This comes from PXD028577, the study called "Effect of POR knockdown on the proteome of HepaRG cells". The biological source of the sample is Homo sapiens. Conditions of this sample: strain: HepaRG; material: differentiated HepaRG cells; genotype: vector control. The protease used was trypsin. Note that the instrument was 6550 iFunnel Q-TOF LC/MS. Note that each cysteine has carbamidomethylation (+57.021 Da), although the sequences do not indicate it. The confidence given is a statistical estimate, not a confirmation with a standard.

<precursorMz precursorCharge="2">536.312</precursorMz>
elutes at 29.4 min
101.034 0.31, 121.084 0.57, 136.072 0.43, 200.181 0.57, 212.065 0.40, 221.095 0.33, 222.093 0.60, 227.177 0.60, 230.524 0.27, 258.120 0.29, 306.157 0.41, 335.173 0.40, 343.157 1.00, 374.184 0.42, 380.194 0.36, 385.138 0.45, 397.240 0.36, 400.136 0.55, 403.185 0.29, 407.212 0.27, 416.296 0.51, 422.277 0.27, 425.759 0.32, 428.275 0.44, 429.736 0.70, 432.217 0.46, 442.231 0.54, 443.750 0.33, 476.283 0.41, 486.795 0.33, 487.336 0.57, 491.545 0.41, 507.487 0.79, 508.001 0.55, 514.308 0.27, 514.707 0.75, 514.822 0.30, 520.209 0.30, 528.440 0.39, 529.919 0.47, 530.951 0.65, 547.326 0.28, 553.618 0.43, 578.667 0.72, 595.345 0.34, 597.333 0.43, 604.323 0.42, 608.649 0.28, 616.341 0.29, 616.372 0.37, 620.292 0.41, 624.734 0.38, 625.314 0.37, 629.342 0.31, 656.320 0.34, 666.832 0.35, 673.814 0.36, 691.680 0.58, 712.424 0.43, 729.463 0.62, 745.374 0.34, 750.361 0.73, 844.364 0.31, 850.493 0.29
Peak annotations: 416.296 y3 +IKR | 487.336 y4 +A | 616.372 y5 +E | 729.463 y6 +L | 101.034 b1 +[+43.0058]-G | 343.157 b3 +EL | 656.320 b6 +LEA | 712.424 y6-NH3 | 212.065 b2-H2O
Sequence: [+43.0058]-GELLEAIKR (confidence 0.85)
Mods: carbamylation on the N-terminus
Monoisotopic mass: 1070.6084 Da
Matched intensity: 16%
Species: Homo sapiens